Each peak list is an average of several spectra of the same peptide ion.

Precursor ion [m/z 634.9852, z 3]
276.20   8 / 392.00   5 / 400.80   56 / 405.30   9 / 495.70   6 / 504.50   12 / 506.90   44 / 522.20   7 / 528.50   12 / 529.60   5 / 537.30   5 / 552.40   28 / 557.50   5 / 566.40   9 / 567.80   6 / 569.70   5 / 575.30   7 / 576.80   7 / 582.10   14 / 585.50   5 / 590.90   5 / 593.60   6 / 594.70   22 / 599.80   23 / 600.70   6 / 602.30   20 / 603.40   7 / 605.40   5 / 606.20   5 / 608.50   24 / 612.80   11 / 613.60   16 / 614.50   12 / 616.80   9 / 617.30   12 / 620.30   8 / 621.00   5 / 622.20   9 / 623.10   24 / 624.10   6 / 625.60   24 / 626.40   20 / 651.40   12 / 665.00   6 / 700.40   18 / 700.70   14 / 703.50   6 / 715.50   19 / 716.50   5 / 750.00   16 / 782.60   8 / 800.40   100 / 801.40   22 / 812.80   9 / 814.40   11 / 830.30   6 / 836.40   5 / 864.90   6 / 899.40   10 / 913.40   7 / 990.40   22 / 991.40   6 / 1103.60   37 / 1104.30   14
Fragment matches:
276.20 y2
400.80 y8^2
405.30 y3
495.70 b9^2
537.30 y10^2
552.40 b10^2
575.30 y5
594.70 y11^2
602.30 b6
603.40 b6 13C
651.40 y12^2
665.00 b13^2
700.40 b14^2
703.50 y7
715.50 b7
716.50 b7 13C
750.00 b15^2
800.40 y8
801.40 y8 13C
814.40 b16^2
830.30 b8
864.90 b17^2
913.40 y9
990.40 b9
991.40 b9 13C
1103.60 b10
Putative peptide: M(+15.99)AAQALLDC(+57.02)LPAGAVETR
ID confidence: 0.99
Modifications: oxidation on M1 and carbamidomethylation on C9 | Elemental formula: C79H135N23O27S2 | Explained intensity: 52% | Cleavages seen: 11 of 17 | From protein: mRNA export factor elf1 (elf1, O14134) | Protein positions: 119-136 | Protein's organism: Schizosaccharomyces pombe

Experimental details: The sample under study is from Schizosaccharomyces pombe. The data were collected using CID fragmentation. Fragments were measured at unit resolution, so match them within 0.5 m/z.